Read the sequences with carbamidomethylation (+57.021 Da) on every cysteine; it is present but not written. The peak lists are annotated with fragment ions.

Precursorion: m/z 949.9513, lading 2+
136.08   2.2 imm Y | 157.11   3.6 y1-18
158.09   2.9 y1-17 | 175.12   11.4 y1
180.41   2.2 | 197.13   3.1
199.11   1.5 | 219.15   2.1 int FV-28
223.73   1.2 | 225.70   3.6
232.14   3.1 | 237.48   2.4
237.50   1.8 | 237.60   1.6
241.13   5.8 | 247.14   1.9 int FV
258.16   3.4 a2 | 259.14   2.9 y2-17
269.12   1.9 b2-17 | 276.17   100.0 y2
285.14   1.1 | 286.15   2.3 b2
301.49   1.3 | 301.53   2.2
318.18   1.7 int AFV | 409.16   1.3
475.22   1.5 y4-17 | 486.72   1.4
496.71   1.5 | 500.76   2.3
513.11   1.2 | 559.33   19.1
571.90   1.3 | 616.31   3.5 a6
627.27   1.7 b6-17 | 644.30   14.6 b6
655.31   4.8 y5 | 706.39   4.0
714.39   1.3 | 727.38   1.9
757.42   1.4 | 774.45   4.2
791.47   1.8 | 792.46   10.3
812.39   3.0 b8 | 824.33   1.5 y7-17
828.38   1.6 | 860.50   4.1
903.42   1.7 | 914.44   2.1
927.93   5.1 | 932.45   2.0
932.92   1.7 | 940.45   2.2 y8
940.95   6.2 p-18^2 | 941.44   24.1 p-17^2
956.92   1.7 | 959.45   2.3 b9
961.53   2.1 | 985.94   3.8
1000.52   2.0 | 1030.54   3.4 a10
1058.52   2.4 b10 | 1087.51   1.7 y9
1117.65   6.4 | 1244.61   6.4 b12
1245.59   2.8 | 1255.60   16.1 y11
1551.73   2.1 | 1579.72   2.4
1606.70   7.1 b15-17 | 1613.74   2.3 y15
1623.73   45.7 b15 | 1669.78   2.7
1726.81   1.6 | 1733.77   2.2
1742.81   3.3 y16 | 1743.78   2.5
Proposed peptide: REAGTEPAFVGEYTDTR 99%
Mods: none | Elemental formula: C81H123N23O30 | Theoretical neutral mass: 1897.8806 Da | Mass error: +3.9 ppm | Matched intensity: 68% | Peptide ends: one end was not made by the enzyme

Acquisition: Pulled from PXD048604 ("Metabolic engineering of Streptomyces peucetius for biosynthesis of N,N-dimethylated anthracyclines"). Sample species: Streptomyces peucetius subsp. caesius. Proteolysis was carried out with trypsin. Spectra were recorded on Q Exactive HF using HCD fragmentation.